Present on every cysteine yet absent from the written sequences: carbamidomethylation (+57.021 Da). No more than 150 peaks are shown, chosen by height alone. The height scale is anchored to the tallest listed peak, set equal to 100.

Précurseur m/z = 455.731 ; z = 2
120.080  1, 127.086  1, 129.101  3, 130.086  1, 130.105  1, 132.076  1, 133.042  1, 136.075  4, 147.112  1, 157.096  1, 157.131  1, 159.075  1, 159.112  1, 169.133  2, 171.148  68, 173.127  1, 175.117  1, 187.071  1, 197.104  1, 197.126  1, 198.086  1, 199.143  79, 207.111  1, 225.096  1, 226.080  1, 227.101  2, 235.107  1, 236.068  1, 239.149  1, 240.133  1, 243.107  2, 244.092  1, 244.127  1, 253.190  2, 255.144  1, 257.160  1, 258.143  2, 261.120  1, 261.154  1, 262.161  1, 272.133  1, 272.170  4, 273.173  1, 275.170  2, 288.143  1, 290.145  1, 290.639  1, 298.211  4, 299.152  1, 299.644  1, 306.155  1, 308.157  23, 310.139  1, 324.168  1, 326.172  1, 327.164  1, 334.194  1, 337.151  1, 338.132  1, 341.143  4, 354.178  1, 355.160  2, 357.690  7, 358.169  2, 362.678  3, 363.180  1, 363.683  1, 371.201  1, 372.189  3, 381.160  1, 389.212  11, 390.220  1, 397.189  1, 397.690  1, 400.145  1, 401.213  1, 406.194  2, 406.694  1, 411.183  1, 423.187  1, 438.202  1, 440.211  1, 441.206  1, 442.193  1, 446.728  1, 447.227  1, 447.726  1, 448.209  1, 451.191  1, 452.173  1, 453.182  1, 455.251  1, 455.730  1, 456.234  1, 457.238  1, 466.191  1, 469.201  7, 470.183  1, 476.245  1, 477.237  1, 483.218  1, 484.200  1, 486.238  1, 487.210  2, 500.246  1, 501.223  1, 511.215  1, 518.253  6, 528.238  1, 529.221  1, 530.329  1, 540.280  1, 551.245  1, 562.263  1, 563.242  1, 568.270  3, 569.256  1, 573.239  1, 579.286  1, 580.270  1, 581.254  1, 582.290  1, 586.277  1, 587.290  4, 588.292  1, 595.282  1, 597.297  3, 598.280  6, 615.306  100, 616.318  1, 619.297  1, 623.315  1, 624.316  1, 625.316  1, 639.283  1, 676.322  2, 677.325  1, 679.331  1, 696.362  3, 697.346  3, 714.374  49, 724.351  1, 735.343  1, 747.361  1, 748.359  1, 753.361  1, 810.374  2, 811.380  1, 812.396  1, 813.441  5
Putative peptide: VSHWEPR, 0.90
Elemental formula: C41H59N13O11; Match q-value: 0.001; Neutral mass: 909.447 Da; Residues the ladder does not order: none
Peak annotations:
159.112 a2
175.117 y1
255.144 y2-NH3
272.170 y2
273.173 y2 13C
306.155 b3-H2O
324.168 b3
362.678 y5++
363.180 y5++ 13C
363.683 y5++ 13C2
397.189 y6-H2O++
397.690 y6-H2O++ 13C
401.213 y3
406.194 y6++
406.694 y6++ 13C
455.730 precursor++
456.234 precursor++ 13C
587.290 y4
588.292 y4 13C
639.283 b5
724.351 y5

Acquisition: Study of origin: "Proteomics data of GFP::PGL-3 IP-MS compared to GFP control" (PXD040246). Sample species: Caenorhabditis elegans. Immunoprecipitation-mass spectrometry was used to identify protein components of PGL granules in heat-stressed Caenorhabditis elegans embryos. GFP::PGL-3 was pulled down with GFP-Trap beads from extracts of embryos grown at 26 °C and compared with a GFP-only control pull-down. Sample details: material: embryos; treatment: heat stress (26 °C); extract: GFP-Trap immunoprecipitation. The peptides result from digestion with trypsin. The spectra come from Orbitrap Exploris 480, and fragmentation was by HCD.